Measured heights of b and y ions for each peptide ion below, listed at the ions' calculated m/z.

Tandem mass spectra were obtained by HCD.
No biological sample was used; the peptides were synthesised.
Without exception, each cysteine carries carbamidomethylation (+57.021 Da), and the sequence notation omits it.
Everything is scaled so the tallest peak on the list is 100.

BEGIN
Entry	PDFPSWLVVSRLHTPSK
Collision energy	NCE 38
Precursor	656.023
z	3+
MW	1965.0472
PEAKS
[147.113, 15%] [y1]
[213.087, 100%] [b2]
[234.145, 18%] [y2]
[331.198, 47%] [y3]
[360.155, 11%] [b3]
[432.245, 11%] [y4]
[463.264, 2%] [y8^2]
[512.799, 1%] [y9^2]
[569.304, 2%] [y5]
[618.875, 2%] [y11^2]
[682.388, 2%] [y6]
[711.914, 4%] [y12^2]
[755.430, 4%] [y13^2]
[803.957, 6%] [y14^2]
[877.491, 2%] [y15^2]
[925.521, 15%] [y8]
[1024.590, 16%] [y9]
[1123.658, 20%] [y10]
[1236.742, 10%] [y11]
[1422.822, 3%] [y12]
[1509.854, 2%] [y13]
END

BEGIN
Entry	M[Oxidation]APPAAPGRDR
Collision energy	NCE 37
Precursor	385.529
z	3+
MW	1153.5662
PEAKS
[175.119, 41%] [y1]
[219.080, 8%] [b2]
[252.138, 6%] [y4^2]
[290.146, 4%] [y2]
[300.664, 18%] [y5^2]
[316.133, 1%] [b3]
[336.183, 14%] [y6^2]
[371.701, 20%] [y7^2]
[420.228, 100%] [y8^2]
[446.247, 1%] [y3]
[468.754, 10%] [y9^2]
[503.268, 1%] [y4]
[504.273, 1%] [y10^2]
[600.321, 15%] [y5]
[671.358, 6%] [y6]
[742.395, 8%] [y7]
[839.448, 7%] [y8]
END

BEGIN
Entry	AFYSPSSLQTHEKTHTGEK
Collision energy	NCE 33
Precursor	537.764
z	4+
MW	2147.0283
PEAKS
[147.113, 22%] [y1]
[219.113, 18%] [b2]
[276.155, 5%] [y2]
[333.177, 10%] [y3]
[434.225, 7%] [y4]
[528.266, 8%] [y14^3]
[533.767, 9%] [y9^2]
[560.616, 100%] [y15^3]
[571.283, 10%] [y5]
[584.291, 11%] [y10^2]
[589.627, 9%] [y16^3]
[648.321, 7%] [y11^2]
[672.331, 10%] [y6]
[704.863, 6%] [y12^2]
[748.379, 27%] [y13^2]
[791.895, 52%] [y14^2]
[840.421, 48%] [y15^2]
[883.937, 8%] [y16^2]
[929.469, 7%] [y8]
END

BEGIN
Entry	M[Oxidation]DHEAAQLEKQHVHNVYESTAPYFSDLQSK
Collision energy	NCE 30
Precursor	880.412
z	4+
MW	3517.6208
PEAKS
[147.113, 2%] [y1]
[234.145, 4%] [y2]
[263.070, 2%] [b2]
[362.203, 6%] [y3]
[475.287, 11%] [y4]
[529.171, 5%] [b4]
[542.769, 50%] [y9^2]
[557.595, 3%] [b14^3]
[578.288, 7%] [y10^2]
[590.314, 5%] [y5]
[595.609, 17%] [b15^3]
[600.208, 3%] [b5]
[628.632, 26%] [b16^3]
[671.245, 3%] [b6]
[677.346, 22%] [y6]
[682.987, 15%] [b17^3]
[717.825, 2%] [b12^2]
[726.001, 34%] [b18^3]
[755.011, 11%] [b19^3]
[767.359, 10%] [b13^2]
[788.694, 4%] [b20^3]
[799.304, 7%] [b7]
[812.373, 10%] [b21^3]
[824.415, 40%] [y7]
[835.889, 8%] [b14^2]
[892.910, 7%] [b15^2]
[912.388, 5%] [b8]
[942.445, 15%] [b16^2]
[987.478, 21%] [y8]
[1041.431, 4%] [b9]
[1084.531, 100%] [y9]
[1088.497, 10%] [b18^2]
[1155.568, 15%] [y10]
[1218.056, 8%] [b21^2]
[1256.616, 3%] [y11]
[1343.648, 4%] [y12]
END

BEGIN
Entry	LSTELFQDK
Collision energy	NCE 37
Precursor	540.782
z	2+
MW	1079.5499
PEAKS
[147.113, 100%] [y1]
[201.123, 54%] [b2]
[262.140, 83%] [y2]
[390.198, 61%] [y3]
[390.200, 61%] [y6^2]
[431.214, 23%] [b4]
[537.267, 97%] [y4]
[650.351, 60%] [y5]
[779.393, 20%] [y6]
[880.441, 20%] [y7]
END

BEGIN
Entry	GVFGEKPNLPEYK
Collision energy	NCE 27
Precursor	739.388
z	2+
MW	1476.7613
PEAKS
[147.113, 17%] [y1]
[157.097, 8%] [b2]
[304.166, 7%] [b3]
[310.176, 58%] [y2]
[361.187, 8%] [b4]
[439.219, 4%] [y3]
[471.756, 1%] [b9^2]
[490.230, 17%] [b5]
[494.777, 6%] [y8^2]
[520.282, 2%] [b10^2]
[536.271, 60%] [y4]
[559.298, 2%] [y9^2]
[584.803, 3%] [b11^2]
[587.809, 22%] [y10^2]
[618.325, 7%] [b6]
[649.356, 5%] [y5]
[661.343, 100%] [y11^2]
[666.335, 1%] [b12^2]
[710.877, 6%] [y12^2]
[715.377, 2%] [b7]
[763.398, 3%] [y6]
[829.420, 3%] [b8]
[860.451, 71%] [y7]
[942.504, 34%] [b9]
[988.546, 18%] [y8]
[1039.557, 2%] [b10]
[1117.589, 6%] [y9]
[1168.600, 30%] [b11]
[1174.610, 17%] [y10]
[1321.679, 9%] [y11]
[1331.663, 9%] [b12]
END

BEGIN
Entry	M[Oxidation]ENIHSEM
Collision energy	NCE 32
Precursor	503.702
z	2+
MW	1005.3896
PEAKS
[150.058, 100%] [y1]
[277.085, 49%] [b2]
[279.101, 5%] [y2]
[321.139, 11%] [b5^2]
[364.655, 13%] [b6^2]
[366.133, 11%] [y3]
[391.128, 26%] [b3]
[429.177, 16%] [b7^2]
[503.192, 46%] [y4]
[616.276, 14%] [y5]
[641.271, 21%] [b5]
[728.303, 12%] [b6]
[730.319, 60%] [y6]
[857.346, 12%] [b7]
[859.361, 19%] [y7]
END

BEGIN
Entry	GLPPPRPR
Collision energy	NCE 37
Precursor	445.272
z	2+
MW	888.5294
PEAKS
[171.113, 6%] [b2]
[175.119, 25%] [y1]
[263.166, 8%] [y4^2]
[272.172, 9%] [y2]
[311.693, 68%] [y5^2]
[360.219, 100%] [y6^2]
[525.326, 22%] [y4]
[622.378, 44%] [y5]
[719.431, 20%] [y6]
END

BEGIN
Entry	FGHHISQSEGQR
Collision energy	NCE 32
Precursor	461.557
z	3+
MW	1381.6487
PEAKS
[175.119, 21%] [y1]
[205.097, 7%] [b2]
[240.111, 3%] [b4^2]
[288.640, 2%] [y5^2]
[296.653, 8%] [b5^2]
[303.178, 3%] [y2]
[340.169, 15%] [b6^2]
[342.156, 19%] [b3]
[360.199, 74%] [y3]
[396.186, 1%] [y7^2]
[404.198, 7%] [b7^2]
[447.714, 5%] [b8^2]
[479.215, 40%] [b4]
[489.242, 42%] [y4]
[521.257, 15%] [y9^2]
[576.274, 100%] [y5]
[589.787, 6%] [y10^2]
[592.299, 19%] [b5]
[618.297, 11%] [y11^2]
[679.331, 10%] [b6]
[704.332, 20%] [y6]
[791.364, 31%] [y7]
[807.390, 3%] [b7]
[894.422, 1%] [b8]
[904.448, 12%] [y8]
[1041.507, 7%] [y9]
END